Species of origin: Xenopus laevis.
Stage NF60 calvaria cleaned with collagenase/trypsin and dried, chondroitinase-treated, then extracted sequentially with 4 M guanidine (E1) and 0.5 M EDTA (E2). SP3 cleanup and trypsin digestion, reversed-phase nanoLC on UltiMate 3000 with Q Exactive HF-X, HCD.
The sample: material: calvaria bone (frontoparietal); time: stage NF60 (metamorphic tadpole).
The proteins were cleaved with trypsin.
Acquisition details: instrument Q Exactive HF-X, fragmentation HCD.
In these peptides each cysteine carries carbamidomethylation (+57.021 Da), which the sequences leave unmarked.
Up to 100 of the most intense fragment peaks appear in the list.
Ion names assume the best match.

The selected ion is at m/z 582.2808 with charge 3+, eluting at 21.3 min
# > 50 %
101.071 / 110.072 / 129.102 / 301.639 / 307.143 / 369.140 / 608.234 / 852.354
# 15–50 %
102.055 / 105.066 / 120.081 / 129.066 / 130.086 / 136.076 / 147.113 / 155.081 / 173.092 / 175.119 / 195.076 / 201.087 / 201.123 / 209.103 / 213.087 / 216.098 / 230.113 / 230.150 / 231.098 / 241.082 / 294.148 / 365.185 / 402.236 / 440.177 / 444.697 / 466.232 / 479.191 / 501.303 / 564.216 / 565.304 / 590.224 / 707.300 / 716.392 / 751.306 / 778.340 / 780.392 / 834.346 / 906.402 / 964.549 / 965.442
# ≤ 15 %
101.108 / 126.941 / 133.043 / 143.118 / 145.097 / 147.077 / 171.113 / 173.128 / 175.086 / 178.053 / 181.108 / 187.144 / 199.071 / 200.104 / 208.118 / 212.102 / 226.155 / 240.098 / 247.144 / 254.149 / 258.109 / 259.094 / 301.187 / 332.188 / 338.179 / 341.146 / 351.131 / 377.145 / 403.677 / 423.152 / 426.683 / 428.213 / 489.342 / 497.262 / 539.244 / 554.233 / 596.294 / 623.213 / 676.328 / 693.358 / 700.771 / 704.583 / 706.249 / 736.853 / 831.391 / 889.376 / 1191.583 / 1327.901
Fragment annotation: 147.113: y1 +K, 294.148: y2 +M(+15.99), 365.185: y3 +A, 466.232: y4 +T, 565.304: y5 +V, 693.358: y6 +Q, 780.392: y7 +S, 226.155: b2 +KP, 751.306: b6, 852.354: b7 +T, 426.683: b7^2+, 965.442: b8 +I, 129.102: y1-H2O, 130.086: y1-NH3, 230.150: y2-CH4SO, 301.187: y3-CH4SO, 402.236: y4-CH4SO, 501.303: y5-CH4SO, 676.328: y6-NH3, 338.179: y6-H2O^2+, 716.392: y7-CH4SO, 105.066: b2-NH3^2+, 834.346: b7-H2O, 101.108: a1, 623.213: int PYCSD, 101.071: imm Q, 133.043: imm C(cam), 136.076: imm Y
Matches:
#1 KPYCSDTISQVTAM(+15.99)K	secure, 99%
Chemical formula: C73H121N19O26S2
Precursor mass error: +2.0 ppm
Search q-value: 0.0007
Organism: Xenopus laevis
Measured neutral mass: 1743.821 Da
Residues whose order the peaks leave open: K1-P2, Y3-D6